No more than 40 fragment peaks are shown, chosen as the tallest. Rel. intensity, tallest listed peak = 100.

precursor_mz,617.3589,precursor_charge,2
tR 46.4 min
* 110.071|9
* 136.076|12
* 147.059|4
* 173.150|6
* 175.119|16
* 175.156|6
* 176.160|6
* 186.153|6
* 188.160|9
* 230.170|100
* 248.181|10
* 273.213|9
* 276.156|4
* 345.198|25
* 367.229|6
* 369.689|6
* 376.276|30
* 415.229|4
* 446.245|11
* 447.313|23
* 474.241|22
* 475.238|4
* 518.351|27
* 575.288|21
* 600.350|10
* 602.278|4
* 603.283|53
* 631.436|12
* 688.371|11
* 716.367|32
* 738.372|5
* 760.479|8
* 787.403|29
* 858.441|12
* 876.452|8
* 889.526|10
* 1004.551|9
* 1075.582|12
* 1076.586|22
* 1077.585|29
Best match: (tmt)-DEEIAAK(tmt) (firm, 99%)
Mods: a TMT 6/10/11-plex tag on the N-terminus and a TMT 6/10/11-plex tag on K7; Formula: C48[13C]8H94N10[15N]2O18; Calculated monoisotopic mass: 1232.7018 Da; Precursor mass error: +1.2 ppm; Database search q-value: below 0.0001; Protein: Protein phosphatase EYA3 (EYA3, Q99504); Location: 540-546; Order not shown by the fragments: none
Marked peaks:
* 110.071|9 = n/a
* 136.076|12 = n/a
* 147.059|4 = n/a
* 173.150|6 = n/a
* 175.119|16 = n/a
* 175.156|6 = n/a
* 176.160|6 = n/a
* 186.153|6 = n/a
* 188.160|9 = n/a
* 230.170|100 = intact tag
* 248.181|10 = n/a
* 273.213|9 = n/a
* 276.156|4 = n/a
* 345.198|25 = b1
* 367.229|6 = n/a
* 369.689|6 = n/a
* 376.276|30 = y1
* 415.229|4 = n/a
* 446.245|11 = a2
* 447.313|23 = y2
* 474.241|22 = b2
* 475.238|4 = n/a
* 518.351|27 = y3
* 575.288|21 = a3
* 600.350|10 = n/a
* 602.278|4 = n/a
* 603.283|53 = b3
* 631.436|12 = y4
* 688.371|11 = a4
* 716.367|32 = b4
* 738.372|5 = n/a
* 760.479|8 = y5
* 787.403|29 = b5
* 858.441|12 = b6
* 876.452|8 = n/a
* 889.526|10 = y6
* 1004.551|9 = n/a
* 1075.582|12 = n/a
* 1076.586|22 = n/a
* 1077.585|29 = n/a

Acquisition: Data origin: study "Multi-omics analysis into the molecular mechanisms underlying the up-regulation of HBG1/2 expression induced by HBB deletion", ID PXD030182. The sample was obtained from Homo sapiens. The study asks how homozygous knockout of HBB in the human erythroid progenitor cell line HUDEP2 leads to up-regulation of HBG1/2 (fetal globin). Wild-type and HBB-knockout cells (three biological replicates each) were compared by ATAC-seq, RNA-seq, TMT-labelled proteomics and TiO2-enriched phosphoproteomics. Experimental condition: strain: HUDEP2; material: cells; mixed conditions: wild type and HBB knockout. The protein sample was treated with trypsin for digestion. Instrument: LTQ Orbitrap; fragmentation: HCD.